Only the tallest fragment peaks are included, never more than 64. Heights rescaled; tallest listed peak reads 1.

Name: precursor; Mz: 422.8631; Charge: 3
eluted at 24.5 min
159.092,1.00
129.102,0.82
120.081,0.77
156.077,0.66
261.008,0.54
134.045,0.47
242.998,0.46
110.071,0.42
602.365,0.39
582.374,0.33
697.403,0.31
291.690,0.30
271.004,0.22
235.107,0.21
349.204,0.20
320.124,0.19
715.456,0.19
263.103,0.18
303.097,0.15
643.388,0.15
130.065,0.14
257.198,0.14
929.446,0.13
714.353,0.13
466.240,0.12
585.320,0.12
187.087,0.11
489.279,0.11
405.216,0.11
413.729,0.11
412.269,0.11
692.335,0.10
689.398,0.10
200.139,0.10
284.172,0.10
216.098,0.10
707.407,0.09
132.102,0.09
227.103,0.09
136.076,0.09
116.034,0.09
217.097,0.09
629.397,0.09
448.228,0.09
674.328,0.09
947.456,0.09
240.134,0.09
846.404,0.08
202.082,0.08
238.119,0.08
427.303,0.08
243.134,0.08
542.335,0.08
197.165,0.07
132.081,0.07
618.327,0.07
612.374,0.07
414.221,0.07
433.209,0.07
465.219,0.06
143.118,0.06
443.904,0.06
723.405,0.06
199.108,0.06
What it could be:
1. EKAHPEPGTWD | 99%
Mods: none; Calculated mass: 1265.5677 Da; Share of listed intensity explained: 25%; Backbone bonds with an ion: 5 of 10; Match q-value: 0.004; Source protein: Sulfotransferase 1A3 (SULT1A3, P0DMM9); Species: Homo sapiens; Order not fixed by the main ion series: E1-H4, P5-E6, P7-G8
Fragment annotation: 110.07 [imm H], 116.03 [y1-H2O+], 134.05 [y1+], 159.09 [imm W], 240.13 [b2-H2O+], 320.12 [y2+], 448.23 [b4-H2O+], 466.24 [b4+], 674.33 [b6-H2O+], 692.34 [b6+], 846.40 [b8+], 929.45 [b9-H2O+], 947.46 [b9+]

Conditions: Organisms in this study: Escherichia coli and Homo sapiens. The study asks whether proteasome-derived peptides act as antimicrobial defense peptides and how proteasome composition changes during bacterial infection. A549 lung epithelial cells were infected with Salmonella enterica for 1 or 4 hours in triplicate and analysed by whole-cell shotgun proteomics, peptidomics of proteasome-derived peptides (MAPP) and proteasome pull-down proteomics. Recorded for this sample: strain: A549; material: cells. No protease was used to prepare these peptides. Instrument used: Orbitrap Exploris 480. Fragmentation used: HCD.